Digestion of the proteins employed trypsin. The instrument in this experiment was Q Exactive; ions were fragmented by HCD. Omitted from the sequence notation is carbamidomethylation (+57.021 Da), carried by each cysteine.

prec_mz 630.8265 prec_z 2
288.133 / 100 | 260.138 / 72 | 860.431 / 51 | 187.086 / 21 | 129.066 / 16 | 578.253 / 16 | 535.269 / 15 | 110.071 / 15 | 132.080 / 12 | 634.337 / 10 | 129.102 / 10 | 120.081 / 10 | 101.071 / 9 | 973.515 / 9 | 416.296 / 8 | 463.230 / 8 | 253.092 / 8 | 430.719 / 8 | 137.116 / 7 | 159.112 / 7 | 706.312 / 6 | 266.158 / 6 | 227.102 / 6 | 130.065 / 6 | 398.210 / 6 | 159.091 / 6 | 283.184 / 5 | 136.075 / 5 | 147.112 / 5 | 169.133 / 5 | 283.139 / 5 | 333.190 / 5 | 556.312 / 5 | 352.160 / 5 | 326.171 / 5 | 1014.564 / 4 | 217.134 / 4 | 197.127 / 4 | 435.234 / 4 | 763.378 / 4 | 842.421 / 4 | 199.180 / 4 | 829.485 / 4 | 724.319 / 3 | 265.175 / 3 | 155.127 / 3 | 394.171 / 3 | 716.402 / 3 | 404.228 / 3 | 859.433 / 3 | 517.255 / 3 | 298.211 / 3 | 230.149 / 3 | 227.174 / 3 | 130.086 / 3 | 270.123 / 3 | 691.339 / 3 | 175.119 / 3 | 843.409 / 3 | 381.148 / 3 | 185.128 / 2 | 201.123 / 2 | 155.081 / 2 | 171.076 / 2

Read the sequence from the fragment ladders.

The precursor appears at m/z 630.8265 with charge 2+; its neutral mass is 1259.638 Da.

With water plus a proton (19.018) as the starting point, the y ladder from the C-terminus reads:
y1 155.127: +136.109 = K(+8.01)
y2 283.184: +128.057 = Q
y3 398.210: +115.026 = D
y4 535.269: +137.059 = H
y5 634.337: +99.068 = V
y6 763.378: +129.041 = E
y7 860.431: +97.053 = P
y8 973.515: +113.084 = L/I
End of the y ladder to MH+: 287.13 = a gap that may be M + R, or T + W (this step gives no order)

These singly charged ions give only part of the sequence: [287.13]LPEVHDQK[Label:13C(6)15N(2)]. L is written for L/I.

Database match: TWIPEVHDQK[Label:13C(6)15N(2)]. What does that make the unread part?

TW weighs 287.127, for the gap of 287.13.
Whole peptide: calculated 1259.639 Da, measured 1259.638.

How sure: very strong
Fragment assignments: imm(Q) = 101.071; imm(H) = 110.071; y1-H2O = 137.116; y1 = 155.127; imm(W) = 159.091; internal PE = 227.102; internal HD = 253.092; a2 = 260.138; y2-H2O = 265.175; y2-NH3 = 266.158; b2-H2O = 270.123; y2 = 283.184; b2 = 288.133; internal PEV = 326.171; internal VHD = 352.160; internal HDQ = 381.148; y3 = 398.210; y7^2 = 430.719; internal PEVH = 463.230; y4-H2O = 517.255; y4 = 535.269; internal PEVHD = 578.253; y5 = 634.337; internal PEVHDQ = 706.312; y6 = 763.378; y7-H2O = 842.421; y7-NH3 = 843.409; y7 = 860.431; y8 = 973.515